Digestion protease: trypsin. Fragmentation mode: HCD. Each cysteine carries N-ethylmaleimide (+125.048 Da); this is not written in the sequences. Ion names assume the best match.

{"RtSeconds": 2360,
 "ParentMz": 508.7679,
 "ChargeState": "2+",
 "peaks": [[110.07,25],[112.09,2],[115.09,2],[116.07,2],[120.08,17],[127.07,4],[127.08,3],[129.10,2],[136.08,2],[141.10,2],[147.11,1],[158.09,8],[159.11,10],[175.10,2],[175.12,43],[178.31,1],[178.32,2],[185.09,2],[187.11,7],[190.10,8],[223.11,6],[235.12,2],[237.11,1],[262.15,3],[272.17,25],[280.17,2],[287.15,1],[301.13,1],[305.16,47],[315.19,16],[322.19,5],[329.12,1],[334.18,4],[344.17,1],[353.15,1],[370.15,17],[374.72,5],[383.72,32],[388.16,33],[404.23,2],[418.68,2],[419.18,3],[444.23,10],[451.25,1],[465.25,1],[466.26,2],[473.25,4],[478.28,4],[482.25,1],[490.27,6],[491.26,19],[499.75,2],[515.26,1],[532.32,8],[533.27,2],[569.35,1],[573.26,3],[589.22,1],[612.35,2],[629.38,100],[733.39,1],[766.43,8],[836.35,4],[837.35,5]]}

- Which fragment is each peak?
  - 110.07: imm H
- 112.09: imm R-NH3
- 120.08: imm F
- 136.08: imm Y
- 158.09: y(1)-NH3
- 175.12: y(1)
- 223.11: a(2)
- 235.12: internal HP
- 301.13: internal YH
- 305.16: y(2)-NH3
- 315.19: y(5)^2
- 322.19: y(2)
- 370.15: b(3)-H2O
- 383.72: y(6)^2
- 388.16: b(3)
- 465.25: y(7)^2
- 532.32: y(4)
- 612.35: y(5)-NH3
- 629.38: y(5)
- 766.43: y(6)

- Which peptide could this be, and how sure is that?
  1) SYHPPIFR	very high